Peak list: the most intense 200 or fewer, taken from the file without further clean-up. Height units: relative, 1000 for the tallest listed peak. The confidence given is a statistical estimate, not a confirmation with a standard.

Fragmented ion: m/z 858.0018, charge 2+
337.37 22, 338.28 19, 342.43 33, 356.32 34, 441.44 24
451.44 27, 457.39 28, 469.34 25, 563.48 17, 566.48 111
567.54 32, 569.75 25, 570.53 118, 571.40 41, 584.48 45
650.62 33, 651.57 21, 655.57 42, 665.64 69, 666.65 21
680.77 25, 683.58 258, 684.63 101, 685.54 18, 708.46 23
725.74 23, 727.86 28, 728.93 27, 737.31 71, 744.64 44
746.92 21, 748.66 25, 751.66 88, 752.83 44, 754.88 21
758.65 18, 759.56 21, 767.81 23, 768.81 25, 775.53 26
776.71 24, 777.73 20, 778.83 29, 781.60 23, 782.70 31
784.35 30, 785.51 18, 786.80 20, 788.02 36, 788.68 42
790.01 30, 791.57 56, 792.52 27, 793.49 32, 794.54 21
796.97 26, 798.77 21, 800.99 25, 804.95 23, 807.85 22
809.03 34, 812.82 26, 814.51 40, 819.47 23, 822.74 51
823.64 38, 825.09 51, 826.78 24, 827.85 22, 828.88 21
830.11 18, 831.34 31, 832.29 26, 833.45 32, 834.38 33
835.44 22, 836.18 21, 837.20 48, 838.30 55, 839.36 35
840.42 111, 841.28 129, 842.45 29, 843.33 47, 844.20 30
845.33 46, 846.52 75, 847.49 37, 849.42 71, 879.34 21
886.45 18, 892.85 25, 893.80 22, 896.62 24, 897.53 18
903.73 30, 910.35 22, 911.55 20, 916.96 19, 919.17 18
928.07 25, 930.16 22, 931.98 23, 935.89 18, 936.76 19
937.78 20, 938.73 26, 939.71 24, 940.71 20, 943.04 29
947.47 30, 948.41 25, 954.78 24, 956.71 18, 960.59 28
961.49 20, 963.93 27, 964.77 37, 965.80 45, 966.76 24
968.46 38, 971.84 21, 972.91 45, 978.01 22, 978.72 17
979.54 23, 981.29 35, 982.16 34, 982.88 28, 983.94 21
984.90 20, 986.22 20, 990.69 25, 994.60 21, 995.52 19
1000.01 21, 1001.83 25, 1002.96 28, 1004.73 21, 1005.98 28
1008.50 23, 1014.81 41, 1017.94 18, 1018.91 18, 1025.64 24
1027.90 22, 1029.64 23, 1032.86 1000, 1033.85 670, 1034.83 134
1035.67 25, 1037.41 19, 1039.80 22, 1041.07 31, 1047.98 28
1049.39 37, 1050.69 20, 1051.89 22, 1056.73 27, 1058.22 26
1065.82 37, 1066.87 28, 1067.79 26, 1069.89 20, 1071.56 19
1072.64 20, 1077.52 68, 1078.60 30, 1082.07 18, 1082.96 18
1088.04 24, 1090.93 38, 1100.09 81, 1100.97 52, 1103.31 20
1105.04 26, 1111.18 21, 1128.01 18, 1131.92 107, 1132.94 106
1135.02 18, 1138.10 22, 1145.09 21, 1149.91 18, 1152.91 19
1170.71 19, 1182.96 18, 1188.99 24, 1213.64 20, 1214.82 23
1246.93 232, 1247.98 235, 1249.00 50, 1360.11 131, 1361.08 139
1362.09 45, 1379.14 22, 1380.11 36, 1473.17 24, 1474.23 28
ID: EIIIDVPLATSLIW[Trp->Kynurenin]K
Match probability: 90%
Mods: oxidation to kynurenine on W14
Theoretical neutral mass: 1713.9917 Da
Mass error: -1.5 ppm
Explained intensity: 42%
Bonds covered: 9 of 14
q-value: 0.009
Order taken from the database: E1-I2, P7-L8, S11-I13, W14-K15
Ions assigned: 337.37 [y2], 356.32 [b3], 566.48 [b5-H2O], 567.54 [b5-H2O M+1], 584.48 [b5], 650.62 [y5], 655.57 [a6], 665.64 [b6-H2O], 666.65 [b6-H2O M+1], 683.58 [b6], 684.63 [b6 M+1], 751.66 [y6], 752.83 [y6 M+1], 822.74 [y7], 964.77 [b9], 1014.81 [y9-H2O], 1032.86 [y9], 1033.85 [y9 M+1], 1065.82 [b10], 1066.87 [b10 M+1], 1131.92 [y10], 1246.93 [y11], 1247.98 [b12-H2O], 1249.00 [b12-H2O M+1], 1360.11 [y12], 1361.08 [b13-H2O], 1362.09 [b13-H2O M+1], 1473.17 [y13]

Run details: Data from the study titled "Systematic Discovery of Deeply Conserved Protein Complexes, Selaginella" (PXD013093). The sample under study is from Selaginella moellendorffii. The sample: run type: fraction series; material: green tissue; extract: native protein extract, size exclusion chromatography; fraction: SEC fraction 23. enzyme=trypsin. The peptides were measured on Orbitrap Fusion Lumos. The fragment scans are low resolution (about ±0.5 m/z).